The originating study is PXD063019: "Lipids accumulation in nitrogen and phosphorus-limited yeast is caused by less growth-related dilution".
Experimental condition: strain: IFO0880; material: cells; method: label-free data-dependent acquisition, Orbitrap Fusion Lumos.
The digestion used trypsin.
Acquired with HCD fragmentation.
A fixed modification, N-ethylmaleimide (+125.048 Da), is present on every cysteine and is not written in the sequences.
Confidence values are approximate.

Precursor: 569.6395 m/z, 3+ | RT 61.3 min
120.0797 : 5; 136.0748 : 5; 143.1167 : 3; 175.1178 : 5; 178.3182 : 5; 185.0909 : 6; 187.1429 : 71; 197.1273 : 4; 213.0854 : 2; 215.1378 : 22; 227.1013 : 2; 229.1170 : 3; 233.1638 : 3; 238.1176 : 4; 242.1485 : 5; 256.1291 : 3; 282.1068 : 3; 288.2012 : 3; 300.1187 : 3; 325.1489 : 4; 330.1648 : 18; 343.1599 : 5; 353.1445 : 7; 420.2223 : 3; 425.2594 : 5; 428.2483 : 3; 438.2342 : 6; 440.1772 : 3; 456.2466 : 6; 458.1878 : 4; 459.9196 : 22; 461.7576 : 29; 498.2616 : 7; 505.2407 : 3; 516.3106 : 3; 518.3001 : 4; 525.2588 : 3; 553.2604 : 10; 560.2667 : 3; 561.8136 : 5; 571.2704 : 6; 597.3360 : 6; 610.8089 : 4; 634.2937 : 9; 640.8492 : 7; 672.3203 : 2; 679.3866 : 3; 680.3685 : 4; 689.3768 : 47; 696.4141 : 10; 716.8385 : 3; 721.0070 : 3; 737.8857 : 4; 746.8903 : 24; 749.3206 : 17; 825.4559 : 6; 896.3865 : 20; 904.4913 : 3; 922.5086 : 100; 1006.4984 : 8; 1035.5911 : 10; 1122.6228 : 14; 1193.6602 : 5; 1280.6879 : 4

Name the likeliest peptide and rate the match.
1) TLDPSASLPEGTLHLR (99%)

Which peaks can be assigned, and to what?
y1 = 175.12; y2 = 288.20; y3 = 425.26; y6 = 696.41; y7 = 825.46; y8 = 922.51; y8^2+ = 461.76; y9 = 1035.59; y9^2+ = 518.30; y10 = 1122.62; y10^2+ = 561.81; y11 = 1193.66; y11^2+ = 597.34; y12 = 1280.69; y12^2+ = 640.85; y13^2+ = 689.38; y13^3+ = 459.92; y14^2+ = 746.89; y14^3+ = 498.26; b2 = 215.14; b3 = 330.16; b7 = 672.32; y6-NH3 = 679.39; y8-H2O = 904.49; y13-H2O^2+ = 680.37; y14-H2O^2+ = 737.89; b2-H2O = 197.13; a2 = 187.14; int(PS) = 185.09; int(DP) = 213.09; int(PE) = 227.10; int(LD) = 229.12; int(PSA-H2O) = 238.12; int(PSA) = 256.13; int(DPS-H2O) = 282.11; int(DPS) = 300.12; int(PSAS) = 343.16; int(PSASL) = 456.25